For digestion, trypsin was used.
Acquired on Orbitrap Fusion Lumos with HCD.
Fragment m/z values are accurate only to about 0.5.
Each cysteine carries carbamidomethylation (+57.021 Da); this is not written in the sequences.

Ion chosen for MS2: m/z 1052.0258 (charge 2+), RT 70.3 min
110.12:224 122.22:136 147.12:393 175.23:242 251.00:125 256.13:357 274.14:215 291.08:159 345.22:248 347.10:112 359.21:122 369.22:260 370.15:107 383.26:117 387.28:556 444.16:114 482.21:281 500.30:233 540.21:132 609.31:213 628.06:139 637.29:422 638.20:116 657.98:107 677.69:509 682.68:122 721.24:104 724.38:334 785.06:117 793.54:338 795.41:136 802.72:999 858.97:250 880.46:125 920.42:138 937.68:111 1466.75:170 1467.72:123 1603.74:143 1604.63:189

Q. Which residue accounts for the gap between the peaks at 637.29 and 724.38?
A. gap=87.09; residue=serine (S); residue mass=87.03

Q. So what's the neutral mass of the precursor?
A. Computed: 2102.037 Da. Method: (m/z − 1.00728) × 2.

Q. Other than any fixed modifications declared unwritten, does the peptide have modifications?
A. No.

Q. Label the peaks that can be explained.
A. [(175.23, "y1"), (345.22, "y3"), (444.16, "y4"), (721.24, "y6"), (1466.75, "y13"), (1603.74, "y14"), (802.72, "y14^2"), (858.97, "y15^2"), (387.28, "b4"), (500.30, "b5"), (637.29, "b6"), (724.38, "b7"), (795.41, "b8"), (793.54, "y14-H2O^2"), (369.22, "b4-H2O"), (482.21, "b5-H2O"), (359.21, "a4"), (609.31, "a6"), (256.13, "b3-H2O or y2-H2O"), (274.14, "b3 or y2"), (110.12, "immonium H"), (638.20, "b6 13C"), (1467.72, "y13 13C")]

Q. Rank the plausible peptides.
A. ATTLLHSAEDQNTYNVAVR, probability 98%